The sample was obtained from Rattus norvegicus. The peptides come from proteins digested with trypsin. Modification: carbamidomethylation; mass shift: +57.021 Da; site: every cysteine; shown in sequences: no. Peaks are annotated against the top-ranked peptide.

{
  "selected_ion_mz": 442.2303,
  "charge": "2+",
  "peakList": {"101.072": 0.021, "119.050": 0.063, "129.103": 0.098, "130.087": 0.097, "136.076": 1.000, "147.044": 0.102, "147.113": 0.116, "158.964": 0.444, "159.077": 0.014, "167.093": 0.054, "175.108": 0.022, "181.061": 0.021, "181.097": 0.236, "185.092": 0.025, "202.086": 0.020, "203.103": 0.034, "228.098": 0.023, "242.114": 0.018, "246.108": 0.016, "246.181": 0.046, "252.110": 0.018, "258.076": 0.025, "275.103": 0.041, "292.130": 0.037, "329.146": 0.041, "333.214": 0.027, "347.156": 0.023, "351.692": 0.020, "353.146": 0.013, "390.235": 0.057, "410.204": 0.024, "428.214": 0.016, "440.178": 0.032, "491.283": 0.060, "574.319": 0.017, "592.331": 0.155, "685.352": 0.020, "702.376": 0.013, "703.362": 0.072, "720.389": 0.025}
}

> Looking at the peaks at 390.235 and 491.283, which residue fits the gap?
A gap of 101.048 fits threonine (T), residue mass 101.048.

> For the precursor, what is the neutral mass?
In daltons, 882.446, from (m/z − 1.00728) × 2.

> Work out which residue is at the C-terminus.
Lysine (K)

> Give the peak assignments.
147.113: y1 +K, 246.181: y2 +V, 333.214: y3 +S, 390.235: y4 +G, 491.283: y5 +T, 592.331: y6 +T, 720.389: y7 +Q, 292.130: b2 +YQ, 129.103: y1-H2O, 130.087: y1-NH3, 574.319: y6-H2O, 702.376: y7-H2O, 703.362: y7-NH3, 351.692: y7-H2O(2+), 275.103: b2-NH3, 159.077: TG internal, 175.108: TT-CO internal, 185.092: TT-H2O internal, 203.103: TT internal, 228.098: TGS-H2O internal, 246.108: TGS internal, 347.156: TTGS internal, 101.072: imm(Q), 136.076: imm(Y)

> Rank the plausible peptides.
1. YQTTGSVK (very high)